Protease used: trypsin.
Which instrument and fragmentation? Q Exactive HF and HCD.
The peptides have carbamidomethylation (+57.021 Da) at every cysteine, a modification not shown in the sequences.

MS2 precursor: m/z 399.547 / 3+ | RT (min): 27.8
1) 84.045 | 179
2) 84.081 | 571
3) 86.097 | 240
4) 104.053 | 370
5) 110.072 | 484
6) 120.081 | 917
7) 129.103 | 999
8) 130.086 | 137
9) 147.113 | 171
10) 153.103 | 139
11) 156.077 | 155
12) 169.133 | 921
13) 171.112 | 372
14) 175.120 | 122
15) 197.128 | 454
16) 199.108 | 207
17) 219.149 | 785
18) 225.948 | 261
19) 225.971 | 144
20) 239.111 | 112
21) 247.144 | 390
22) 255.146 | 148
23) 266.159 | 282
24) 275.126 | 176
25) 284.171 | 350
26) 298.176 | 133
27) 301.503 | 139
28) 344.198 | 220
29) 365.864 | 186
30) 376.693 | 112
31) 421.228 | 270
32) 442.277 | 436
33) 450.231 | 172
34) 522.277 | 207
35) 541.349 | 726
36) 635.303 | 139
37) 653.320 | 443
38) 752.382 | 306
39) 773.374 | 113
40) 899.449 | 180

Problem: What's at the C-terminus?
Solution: K, lysine.

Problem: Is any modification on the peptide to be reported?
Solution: No, none to report.

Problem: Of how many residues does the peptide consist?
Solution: 10 residues long.

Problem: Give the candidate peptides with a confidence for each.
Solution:
#1 TPVFVMTHHK, confident, 99%

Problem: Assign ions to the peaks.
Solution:
mz,ion
129.103,y1-H2O
120.081,imm. F
84.081,imm. K-NH3
110.072,imm. H
653.320,y5
171.112,a2
104.053,imm. M
284.171,y2
752.382,y6
266.159,y2-H2O
421.228,y3
344.198,int(PVF)
199.108,b2
522.277,y4
365.864,y9+++
899.449,y7
450.231,y7++
147.113,y1
635.303,y5-H2O
130.086,y1-NH3
298.176,b3
376.693,y6++